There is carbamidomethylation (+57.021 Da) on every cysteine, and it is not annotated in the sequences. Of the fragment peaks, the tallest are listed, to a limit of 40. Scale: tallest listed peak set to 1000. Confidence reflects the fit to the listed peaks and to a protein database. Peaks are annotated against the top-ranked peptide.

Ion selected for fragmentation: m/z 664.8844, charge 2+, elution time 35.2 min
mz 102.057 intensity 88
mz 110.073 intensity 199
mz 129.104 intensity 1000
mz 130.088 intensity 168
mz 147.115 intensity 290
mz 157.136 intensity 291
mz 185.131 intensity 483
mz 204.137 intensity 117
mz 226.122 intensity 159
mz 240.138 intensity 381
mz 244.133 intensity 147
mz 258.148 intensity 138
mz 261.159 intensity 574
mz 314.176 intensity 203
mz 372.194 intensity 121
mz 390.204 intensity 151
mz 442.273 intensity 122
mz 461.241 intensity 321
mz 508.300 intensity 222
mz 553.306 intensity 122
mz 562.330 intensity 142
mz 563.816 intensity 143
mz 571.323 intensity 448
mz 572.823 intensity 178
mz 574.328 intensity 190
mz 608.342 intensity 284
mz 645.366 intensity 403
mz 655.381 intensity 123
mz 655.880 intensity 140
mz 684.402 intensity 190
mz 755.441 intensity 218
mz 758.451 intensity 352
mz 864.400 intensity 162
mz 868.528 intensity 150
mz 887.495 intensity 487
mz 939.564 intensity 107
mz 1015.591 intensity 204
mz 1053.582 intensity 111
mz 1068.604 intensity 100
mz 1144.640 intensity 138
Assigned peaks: y1 147.115, y2 261.159, y3 390.204, y4 461.241, y5 574.328, y6 645.366, y7 758.451, y8 887.495, y9 1015.591, y9++ 508.300, y10 1144.640, y10++ 572.823, y11++ 608.342, b2 185.131, b3 314.176, b4 442.273, b5 571.323, b6 684.402, b7 755.441, b8 868.528, b9 939.564, b10 1068.604, y1-H2O 129.104, y1-NH3 130.088, y2-NH3 244.133, y3-H2O 372.194, y10-H2O++ 563.816, b5-H2O 553.306, a2 157.136, prec-H2O++ 655.880, int. EK-H2O 240.138, int. EK 258.148, E immonium 102.057
ID: LAEKEIALAENK (prob. 99%)
Formula: C58H101N15O20
Error: +14.7 ppm
Explained intensity: 89%
Backbone bonds with an ion: 11 of 11
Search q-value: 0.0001
Taxon: Carnobacterium divergens
Measured neutral mass: 1327.754 Da
Order not shown by the fragments: none

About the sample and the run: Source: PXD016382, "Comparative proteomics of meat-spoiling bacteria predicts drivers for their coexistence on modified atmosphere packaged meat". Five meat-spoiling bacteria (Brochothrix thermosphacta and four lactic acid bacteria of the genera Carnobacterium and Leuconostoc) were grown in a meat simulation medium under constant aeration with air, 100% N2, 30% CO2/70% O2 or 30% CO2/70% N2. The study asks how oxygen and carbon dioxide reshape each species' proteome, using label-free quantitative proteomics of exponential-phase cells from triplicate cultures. Experimental condition: material: bacterial cells; medium: meat simulation medium; time: exponential growth phase. Digestion was done with trypsin. Mass spectrometer Q Exactive HF-X, fragmentation HCD.